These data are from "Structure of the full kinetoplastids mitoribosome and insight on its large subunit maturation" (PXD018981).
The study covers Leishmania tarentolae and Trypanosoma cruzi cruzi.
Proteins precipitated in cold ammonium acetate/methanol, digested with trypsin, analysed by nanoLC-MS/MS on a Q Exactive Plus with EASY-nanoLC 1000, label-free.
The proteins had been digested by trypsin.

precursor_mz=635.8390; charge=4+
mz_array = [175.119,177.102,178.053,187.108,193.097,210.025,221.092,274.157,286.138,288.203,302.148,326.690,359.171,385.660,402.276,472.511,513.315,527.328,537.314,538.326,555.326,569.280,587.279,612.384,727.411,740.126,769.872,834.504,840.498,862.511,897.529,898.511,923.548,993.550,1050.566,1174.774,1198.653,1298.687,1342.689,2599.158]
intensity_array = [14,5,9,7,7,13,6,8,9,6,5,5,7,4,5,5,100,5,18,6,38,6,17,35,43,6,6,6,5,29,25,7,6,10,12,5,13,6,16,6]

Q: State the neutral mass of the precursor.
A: Evaluating 4 × (m/z − 1.00728) gives 2539.327 Da.

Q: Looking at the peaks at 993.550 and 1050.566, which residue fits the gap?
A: It works out to 57.016, which fits glycine (G) (residue mass 57.021).

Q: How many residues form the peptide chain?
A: Length: 23 residues.

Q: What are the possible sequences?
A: RPSLTPPLMGYEPGFGLDVPQLR - confident, 99%

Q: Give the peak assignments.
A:
175.119 → y1
288.203 → y2
513.315 → y4
612.384 → y5
727.411 → y6
840.498 → y7
897.529 → y8
1198.653 → y11
555.326 → b5
326.690 → b6++
862.511 → b8
993.550 → b9
1050.566 → b10
1342.689 → b12
537.314 → b5-H2O
527.328 → a5
193.097 → internal GY-CO
221.092 → internal GY
286.138 → internal GLD
302.148 → internal PGF
359.171 → internal PGFG
587.279 → internal PGFGLD